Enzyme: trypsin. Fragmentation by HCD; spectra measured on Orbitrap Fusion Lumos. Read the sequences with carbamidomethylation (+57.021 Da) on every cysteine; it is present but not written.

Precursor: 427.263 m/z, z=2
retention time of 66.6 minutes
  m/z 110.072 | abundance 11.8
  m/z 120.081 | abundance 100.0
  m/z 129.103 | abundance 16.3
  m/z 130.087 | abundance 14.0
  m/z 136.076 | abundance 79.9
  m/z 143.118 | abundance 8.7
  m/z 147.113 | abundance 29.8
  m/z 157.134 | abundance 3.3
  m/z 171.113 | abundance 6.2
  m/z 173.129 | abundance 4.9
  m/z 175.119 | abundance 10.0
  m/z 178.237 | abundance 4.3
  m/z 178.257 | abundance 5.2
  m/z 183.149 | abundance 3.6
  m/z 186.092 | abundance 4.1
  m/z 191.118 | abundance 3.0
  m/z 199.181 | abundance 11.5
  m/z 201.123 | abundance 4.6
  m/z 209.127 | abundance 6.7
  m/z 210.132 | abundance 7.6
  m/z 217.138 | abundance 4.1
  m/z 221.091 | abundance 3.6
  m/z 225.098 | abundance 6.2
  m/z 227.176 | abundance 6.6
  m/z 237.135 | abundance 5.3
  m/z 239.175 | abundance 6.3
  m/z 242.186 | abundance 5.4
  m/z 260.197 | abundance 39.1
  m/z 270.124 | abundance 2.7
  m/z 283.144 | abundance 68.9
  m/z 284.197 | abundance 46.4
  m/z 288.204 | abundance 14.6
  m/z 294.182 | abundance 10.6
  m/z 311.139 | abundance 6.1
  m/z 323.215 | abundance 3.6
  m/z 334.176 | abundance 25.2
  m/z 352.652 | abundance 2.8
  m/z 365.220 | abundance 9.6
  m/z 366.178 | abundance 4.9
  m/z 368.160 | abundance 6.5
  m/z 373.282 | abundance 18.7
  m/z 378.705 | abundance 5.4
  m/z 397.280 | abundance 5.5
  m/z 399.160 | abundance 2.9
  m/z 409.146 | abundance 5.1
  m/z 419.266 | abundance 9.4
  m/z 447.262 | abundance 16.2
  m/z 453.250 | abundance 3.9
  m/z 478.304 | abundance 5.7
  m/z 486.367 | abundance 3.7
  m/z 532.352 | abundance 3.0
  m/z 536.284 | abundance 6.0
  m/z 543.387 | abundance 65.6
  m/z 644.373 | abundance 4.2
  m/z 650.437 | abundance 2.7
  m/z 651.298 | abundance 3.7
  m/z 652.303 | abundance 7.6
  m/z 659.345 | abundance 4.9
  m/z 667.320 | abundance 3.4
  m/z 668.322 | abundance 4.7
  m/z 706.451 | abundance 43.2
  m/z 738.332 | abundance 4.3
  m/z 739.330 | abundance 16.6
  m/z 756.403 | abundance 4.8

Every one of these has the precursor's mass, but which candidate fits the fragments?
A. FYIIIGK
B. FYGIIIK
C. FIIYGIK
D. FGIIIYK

Candidate B, FYGIIIK. A count of matched b and y ions gives 4 for A, 8 for B, 3 for C and 2 for D.

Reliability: 99%
Identified fragments:
  120.081 immonium F
  136.076 immonium Y
  283.144 a2
  543.387 y5
  284.197 GII internal
  706.451 y6
  260.197 y2
  147.113 y1
  334.176 YGI internal
  373.282 y3
  129.103 y1-H2O
  447.262 YGII internal
  130.087 y1-NH3
  199.181 II-CO internal
  143.118 GI-CO internal
  227.176 II internal
  368.160 b3
  171.113 GI internal
  311.139 b2
  397.280 GIII internal
  242.186 y2-H2O
  486.367 y4
  221.091 YG internal
Apparently also in the isolation window: VHELGMMIAFK, 3+, precursor 425.89. Ions: b2 237.135, y2 294.182, y3 365.220, b3 366.178, y4 478.304, b5 536.284, b6 667.320